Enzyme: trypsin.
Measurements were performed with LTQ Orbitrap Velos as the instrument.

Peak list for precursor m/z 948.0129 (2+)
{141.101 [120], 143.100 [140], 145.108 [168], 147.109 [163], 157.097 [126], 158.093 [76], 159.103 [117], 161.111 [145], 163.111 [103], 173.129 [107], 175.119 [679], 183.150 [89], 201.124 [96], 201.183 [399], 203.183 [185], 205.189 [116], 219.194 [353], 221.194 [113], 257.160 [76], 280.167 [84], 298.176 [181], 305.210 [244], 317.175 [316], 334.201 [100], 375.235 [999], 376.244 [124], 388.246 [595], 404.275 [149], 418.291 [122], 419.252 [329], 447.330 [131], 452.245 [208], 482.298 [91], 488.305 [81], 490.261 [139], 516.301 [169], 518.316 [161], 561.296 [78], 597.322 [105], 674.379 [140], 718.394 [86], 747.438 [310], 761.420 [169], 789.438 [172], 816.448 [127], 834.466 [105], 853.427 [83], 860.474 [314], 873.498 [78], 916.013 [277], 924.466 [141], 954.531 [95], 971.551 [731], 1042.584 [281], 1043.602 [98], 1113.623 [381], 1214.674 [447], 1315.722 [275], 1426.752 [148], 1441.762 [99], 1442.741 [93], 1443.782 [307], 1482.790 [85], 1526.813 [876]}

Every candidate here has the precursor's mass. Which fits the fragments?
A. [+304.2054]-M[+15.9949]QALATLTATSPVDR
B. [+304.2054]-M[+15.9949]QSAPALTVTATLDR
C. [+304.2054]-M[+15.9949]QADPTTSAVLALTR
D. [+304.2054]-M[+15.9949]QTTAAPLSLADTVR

Choose D, [+304.2054]-M[+15.9949]QTTAAPLSLADTVR. Counting the matched b and y ions gives 4 for A, 4 for B, 4 for C and 15 for D.

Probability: 0.99
Peak labels: 175.12 y1 | 375.24 y3 | 490.26 y4 | 561.30 y5 | 674.38 y6 | 761.42 y7 | 971.55 y9 | 1042.58 y10 | 1113.62 y11 | 1214.67 y12 | 1315.72 y13 | 1443.78 y14 | 452.25 b1 | 853.43 b5 | 924.47 b6 | 158.09 y1-NH3 | 257.16 y2-NH3 | 954.53 y9-NH3 | 1426.75 y14-NH3 | 789.44 b5-CH4SO | 860.47 b6-CH4SO | 916.01 prec-CH4SO++ | 280.17 PLS-H2O internal | 298.18 PLS internal | 482.30 PLSLA internal | 597.32 PLSLAD internal | 305.21 tag ion